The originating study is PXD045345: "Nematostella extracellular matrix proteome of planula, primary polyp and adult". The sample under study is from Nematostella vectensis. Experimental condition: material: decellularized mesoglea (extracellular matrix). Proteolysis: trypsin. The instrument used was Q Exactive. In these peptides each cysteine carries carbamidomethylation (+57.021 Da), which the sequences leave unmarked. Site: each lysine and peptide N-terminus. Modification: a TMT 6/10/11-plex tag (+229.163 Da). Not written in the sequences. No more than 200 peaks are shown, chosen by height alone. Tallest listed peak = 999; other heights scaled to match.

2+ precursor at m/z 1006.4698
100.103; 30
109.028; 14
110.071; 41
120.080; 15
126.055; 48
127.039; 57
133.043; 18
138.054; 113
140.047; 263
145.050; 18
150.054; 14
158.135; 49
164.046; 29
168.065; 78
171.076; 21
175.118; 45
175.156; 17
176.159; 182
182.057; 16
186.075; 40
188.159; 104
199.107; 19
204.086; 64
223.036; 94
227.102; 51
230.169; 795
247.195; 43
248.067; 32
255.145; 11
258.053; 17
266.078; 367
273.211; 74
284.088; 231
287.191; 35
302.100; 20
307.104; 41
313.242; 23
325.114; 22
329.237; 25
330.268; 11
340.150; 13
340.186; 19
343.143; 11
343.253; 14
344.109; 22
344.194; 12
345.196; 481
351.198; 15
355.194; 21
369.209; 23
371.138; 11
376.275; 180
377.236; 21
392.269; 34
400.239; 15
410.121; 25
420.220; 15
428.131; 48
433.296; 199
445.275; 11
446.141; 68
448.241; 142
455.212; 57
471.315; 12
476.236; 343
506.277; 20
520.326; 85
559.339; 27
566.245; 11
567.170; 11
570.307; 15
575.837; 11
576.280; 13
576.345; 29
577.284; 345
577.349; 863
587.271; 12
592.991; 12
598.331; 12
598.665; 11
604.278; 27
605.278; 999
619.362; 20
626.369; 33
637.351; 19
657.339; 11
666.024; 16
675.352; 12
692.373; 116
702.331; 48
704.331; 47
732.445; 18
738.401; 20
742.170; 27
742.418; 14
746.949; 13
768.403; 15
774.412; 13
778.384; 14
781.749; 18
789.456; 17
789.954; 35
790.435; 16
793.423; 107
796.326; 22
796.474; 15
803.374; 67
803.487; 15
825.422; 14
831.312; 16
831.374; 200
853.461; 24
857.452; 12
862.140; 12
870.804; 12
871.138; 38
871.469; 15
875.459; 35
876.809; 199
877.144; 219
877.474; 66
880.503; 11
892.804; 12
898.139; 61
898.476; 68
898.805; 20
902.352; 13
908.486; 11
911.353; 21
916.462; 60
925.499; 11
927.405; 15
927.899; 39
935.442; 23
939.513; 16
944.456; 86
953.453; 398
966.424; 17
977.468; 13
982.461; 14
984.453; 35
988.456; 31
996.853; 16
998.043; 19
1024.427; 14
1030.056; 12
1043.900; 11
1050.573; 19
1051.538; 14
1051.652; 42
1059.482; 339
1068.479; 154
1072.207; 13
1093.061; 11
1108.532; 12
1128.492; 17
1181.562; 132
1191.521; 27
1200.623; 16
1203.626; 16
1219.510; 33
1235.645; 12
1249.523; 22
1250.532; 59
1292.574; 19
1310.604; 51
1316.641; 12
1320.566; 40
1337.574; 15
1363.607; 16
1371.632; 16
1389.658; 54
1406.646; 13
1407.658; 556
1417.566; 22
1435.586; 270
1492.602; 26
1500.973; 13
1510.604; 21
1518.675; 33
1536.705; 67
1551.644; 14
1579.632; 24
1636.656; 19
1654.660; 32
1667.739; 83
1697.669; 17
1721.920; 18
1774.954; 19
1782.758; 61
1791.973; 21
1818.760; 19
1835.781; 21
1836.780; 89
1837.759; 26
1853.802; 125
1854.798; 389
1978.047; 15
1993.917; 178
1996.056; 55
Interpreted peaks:
ion	m/z
y1	376.275
y2	433.296
y3	520.326
y4	577.349
y5	692.373
y6	793.423
y7	953.453
y8	1068.479
y9	1181.562
y10	1310.604
y11	1407.658
y11²⁺	704.331
y12	1536.705
y13	1667.739
b1	345.196
b2	476.236
b3	605.278
b4	702.331
b5	831.374
b6	944.456
b7	1059.482
b8	1219.510
b9	1320.566
b10	1435.586
b11	1492.602
b12	1579.632
b13	1636.656
y4-H2O	559.339
y5-NH3	675.352
y7-H2O	935.442
y11-H2O	1389.658
y12-H2O	1518.675
b3-H2O	587.271
b10-H2O	1417.566
a2	448.241
a3	577.284
a5	803.374
a6	916.462
a8	1191.521
a12	1551.644
EP-CO internal	199.107
EP internal	227.102
PEL internal	340.186
PELD internal	455.212
C(cam) immonium	133.043
tag ion	230.169
Rank 1: DMEPELDCTDGSGK
Conf.: 99%
PTMs: only the fixed ones | Monoisotopic mass: 2010.9280 Da | Explained intensity: 57% | Bond coverage: 13 of 13 | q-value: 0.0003 | Protein: Exosome complex component RRP40 (NEMVEDRAFT_v1g120763, A7SJP6) | Protein positions: 137-150 | Observed mass: 2010.925 Da | Order taken from the database: none